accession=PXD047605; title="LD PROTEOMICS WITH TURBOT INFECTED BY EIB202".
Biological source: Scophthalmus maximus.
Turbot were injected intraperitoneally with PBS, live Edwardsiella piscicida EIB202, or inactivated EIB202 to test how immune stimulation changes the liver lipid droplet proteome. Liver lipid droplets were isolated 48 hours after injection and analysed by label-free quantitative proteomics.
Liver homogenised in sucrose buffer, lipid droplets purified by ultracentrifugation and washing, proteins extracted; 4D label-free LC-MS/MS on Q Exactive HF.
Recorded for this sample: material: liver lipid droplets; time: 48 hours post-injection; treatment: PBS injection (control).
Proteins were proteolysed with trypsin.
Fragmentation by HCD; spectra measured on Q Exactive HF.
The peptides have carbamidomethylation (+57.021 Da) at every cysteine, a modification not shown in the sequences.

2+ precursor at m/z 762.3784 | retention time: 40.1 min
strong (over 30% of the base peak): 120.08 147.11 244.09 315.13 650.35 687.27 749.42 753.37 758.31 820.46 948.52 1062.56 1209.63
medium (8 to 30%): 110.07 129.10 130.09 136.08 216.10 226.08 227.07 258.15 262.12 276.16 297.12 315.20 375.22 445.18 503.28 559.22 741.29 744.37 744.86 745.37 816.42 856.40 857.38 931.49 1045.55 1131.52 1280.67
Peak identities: 120.08 is imm. F, 129.10 is y1-H2O, 130.09 is y1-NH3, 147.11 is y1, 216.10 is a2, 226.08 is b2-H2O, 227.07 is b2-NH3, 244.09 is b2, 258.15 is y2-H2O, 262.12 is internal FN, 276.16 is y2, 297.12 is b3-H2O, 315.13 is b3, 375.22 is y3, 445.18 is b4-NH3, 503.28 is y4, 559.22 is b5-NH3, 650.35 is y5, 687.27 is b6-NH3, 749.42 is y6, 753.37 is precursor-H2O^2+, 758.31 is b7-NH3, 820.46 is y7, 856.40 is b8-H2O, 857.38 is b8-NH3, 931.49 is y8-NH3, 948.52 is y8, 1045.55 is y9-NH3, 1062.56 is y9, 1131.52 is b10-H2O, 1209.63 is y10, 1280.67 is y11
Assignment: QDAFNQAVFQVEK
P(correct): 99%
Elemental formula: C68H102N18O22
Mass error: +0.4 ppm
Backbone bonds with an ion: 11 of 12
Measured neutral mass: 1522.742 Da
Order not shown by the fragments: Q1-D2